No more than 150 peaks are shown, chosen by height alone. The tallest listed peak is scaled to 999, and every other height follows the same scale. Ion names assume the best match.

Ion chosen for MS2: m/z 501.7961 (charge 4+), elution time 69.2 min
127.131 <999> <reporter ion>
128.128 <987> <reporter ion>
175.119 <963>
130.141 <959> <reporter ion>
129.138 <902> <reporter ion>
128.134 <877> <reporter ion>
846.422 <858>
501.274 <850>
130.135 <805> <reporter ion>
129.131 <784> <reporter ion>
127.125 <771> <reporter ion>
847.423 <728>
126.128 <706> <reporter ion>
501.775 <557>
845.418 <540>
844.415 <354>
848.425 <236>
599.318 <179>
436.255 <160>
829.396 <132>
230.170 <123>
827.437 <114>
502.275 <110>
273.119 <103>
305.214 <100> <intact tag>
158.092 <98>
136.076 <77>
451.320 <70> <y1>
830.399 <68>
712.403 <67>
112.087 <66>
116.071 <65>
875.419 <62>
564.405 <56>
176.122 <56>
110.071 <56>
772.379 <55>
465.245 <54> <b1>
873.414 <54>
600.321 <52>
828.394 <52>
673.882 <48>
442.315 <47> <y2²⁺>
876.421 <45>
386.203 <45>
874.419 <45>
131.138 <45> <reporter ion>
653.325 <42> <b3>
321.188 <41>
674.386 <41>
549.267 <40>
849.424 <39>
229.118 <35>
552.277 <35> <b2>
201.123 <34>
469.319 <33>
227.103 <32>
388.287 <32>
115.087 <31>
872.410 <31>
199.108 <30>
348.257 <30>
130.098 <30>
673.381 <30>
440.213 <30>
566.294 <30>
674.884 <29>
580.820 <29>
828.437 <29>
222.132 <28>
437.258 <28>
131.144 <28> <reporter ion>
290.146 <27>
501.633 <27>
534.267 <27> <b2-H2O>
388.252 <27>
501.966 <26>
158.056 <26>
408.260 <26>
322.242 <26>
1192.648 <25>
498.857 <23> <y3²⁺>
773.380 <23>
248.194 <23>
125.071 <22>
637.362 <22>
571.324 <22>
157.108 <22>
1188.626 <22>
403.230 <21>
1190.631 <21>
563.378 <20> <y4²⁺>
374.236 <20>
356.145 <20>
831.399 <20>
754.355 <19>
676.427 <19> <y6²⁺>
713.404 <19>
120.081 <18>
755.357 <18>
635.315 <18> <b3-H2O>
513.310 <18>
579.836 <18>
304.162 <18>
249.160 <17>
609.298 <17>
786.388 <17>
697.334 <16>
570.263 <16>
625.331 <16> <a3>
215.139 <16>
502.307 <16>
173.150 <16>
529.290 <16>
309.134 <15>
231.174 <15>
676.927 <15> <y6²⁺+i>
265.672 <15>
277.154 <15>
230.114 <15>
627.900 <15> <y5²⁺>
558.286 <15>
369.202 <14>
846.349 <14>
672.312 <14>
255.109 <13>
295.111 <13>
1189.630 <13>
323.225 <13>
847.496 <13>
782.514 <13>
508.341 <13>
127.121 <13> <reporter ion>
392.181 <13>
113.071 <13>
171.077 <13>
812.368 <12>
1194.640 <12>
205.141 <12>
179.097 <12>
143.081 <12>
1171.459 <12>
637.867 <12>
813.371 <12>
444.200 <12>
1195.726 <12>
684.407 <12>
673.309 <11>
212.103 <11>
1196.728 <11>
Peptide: (+304.21)-C(+57.02)STPEEIK(+304.21)K(+304.21)
Confidence in the match: high
Competing matches: none in contention
Molecular formula: C69[13C]21H153N15[15N]6O26S | Bonds covered: 8 of 8 | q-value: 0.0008 | From protein: Destrin (DSTN, P60981) | Position in protein: 23-31 | Organism: Homo sapiens | Measured neutral mass: 2003.155 Da | Order not fixed by the main ion series: none

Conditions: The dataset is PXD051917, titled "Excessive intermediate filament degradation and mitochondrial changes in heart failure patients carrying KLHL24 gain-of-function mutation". The sample was obtained from Homo sapiens. enzyme=trypsin. Fragment spectra were generated by HCD and measured on Orbitrap Exploris 480.